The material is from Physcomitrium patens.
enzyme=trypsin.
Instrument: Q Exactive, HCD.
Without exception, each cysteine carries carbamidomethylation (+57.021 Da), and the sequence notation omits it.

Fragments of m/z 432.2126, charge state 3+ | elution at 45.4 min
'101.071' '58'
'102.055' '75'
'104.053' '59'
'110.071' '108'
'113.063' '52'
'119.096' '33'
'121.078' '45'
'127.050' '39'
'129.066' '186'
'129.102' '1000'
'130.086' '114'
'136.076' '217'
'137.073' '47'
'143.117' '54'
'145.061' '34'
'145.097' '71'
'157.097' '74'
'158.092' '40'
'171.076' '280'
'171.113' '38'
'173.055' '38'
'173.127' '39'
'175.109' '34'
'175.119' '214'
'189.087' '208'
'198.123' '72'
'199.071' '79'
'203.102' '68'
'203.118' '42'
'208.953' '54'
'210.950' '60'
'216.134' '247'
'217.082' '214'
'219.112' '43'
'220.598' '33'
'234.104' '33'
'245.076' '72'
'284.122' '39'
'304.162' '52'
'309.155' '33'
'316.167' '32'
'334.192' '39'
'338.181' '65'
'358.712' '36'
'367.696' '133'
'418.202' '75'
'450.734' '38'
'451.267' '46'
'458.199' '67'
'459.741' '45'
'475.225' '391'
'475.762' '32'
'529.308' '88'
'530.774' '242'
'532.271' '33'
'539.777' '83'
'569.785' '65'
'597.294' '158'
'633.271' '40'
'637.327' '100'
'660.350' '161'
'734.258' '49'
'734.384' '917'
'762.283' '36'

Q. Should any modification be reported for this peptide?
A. No reportable modification.

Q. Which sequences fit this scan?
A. TDESKPGEIYR - firm

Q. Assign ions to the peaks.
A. 175.119 y1, 338.181 y2, 451.267 y3, 637.327 y5, 734.384 y6, 367.696 y6 2+, 539.777 y9 2+, 597.294 y10 2+, 217.082 b2, 158.092 y1-NH3, 530.774 y9-H2O 2+, 199.071 b2-H2O, 189.087 a2, 284.122 internal PGE, 102.055 imm(E), 136.076 imm(Y)

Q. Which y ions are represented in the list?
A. y1, y2, y3, y5, y6, y9 and y10.